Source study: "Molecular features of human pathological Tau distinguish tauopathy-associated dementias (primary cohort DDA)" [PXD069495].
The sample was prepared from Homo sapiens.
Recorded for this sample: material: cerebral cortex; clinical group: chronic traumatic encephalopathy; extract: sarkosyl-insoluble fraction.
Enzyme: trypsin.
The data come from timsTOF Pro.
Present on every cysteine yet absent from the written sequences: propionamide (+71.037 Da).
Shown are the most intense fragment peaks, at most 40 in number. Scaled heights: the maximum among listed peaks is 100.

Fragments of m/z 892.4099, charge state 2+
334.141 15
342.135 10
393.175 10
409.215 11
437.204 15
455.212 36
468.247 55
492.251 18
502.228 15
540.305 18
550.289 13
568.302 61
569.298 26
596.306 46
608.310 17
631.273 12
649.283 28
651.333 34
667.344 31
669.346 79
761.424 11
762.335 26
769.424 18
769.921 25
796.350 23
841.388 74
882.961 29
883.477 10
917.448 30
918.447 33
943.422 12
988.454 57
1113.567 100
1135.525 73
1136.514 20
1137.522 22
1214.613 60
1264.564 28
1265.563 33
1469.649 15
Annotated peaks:
y4	468.247
y5 +Q	596.306
y6 +A	667.344
y7 +C	841.388
y8 +F	988.454
y9 +F	1135.525
y10 +E	1264.564
b6	649.283
b7 +F	796.350
b8 +F	943.422
b5-H2O	502.228
b6-H2O	631.273
EGF internal	334.141
y10 iso1	1265.563
Call: VSEGFEFFCAQSFSK
Chance of being right: 0.99
Modifications: only the fixed ones
Monoisotopic mass: 1782.7923 Da
Cleavages seen: 7 of 14
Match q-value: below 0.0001
Termini: one end was not made by the enzyme